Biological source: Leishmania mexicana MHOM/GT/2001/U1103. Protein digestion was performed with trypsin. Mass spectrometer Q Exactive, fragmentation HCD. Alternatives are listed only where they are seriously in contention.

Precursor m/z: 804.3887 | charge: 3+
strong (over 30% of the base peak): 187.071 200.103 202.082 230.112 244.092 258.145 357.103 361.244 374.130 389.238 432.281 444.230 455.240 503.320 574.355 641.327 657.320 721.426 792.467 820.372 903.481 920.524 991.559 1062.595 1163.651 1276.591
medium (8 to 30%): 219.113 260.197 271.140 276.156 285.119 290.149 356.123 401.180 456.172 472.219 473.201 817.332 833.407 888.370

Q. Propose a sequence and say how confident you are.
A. SNGDVTGDAATQMTAAQAFAAATLK
Posterior probability: 0.99

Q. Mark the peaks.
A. internal-DA 187.071; internal-AQ 200.103; b2 202.082; internal-AF 219.113; internal-TQ 230.112; internal-GDA 244.092; internal-VTG 258.145; y2 260.197; internal-AAQ 271.140; internal-AFA 290.149; b4-H2O 356.123; b4-NH3 357.103; y3 361.244; b4 374.130; y4 432.281; b5-NH3 456.172; b5 473.201; y5 503.320; y6 574.355; y7 721.426; y8 792.467; b9 817.332; b10 888.370; y9 920.524; y10 991.559; y11 1062.595; y12 1163.651

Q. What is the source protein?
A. EF-hand domain-containing protein (LMXM_11_0810, E9ANM5), residues 869 to 893.

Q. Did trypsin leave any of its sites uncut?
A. None present.

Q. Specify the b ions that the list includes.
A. b2, b4, b5, b9 and b10.

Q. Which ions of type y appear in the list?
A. y2, y3, y4, y5, y6, y7, y8, y9, y10, y11 and y12.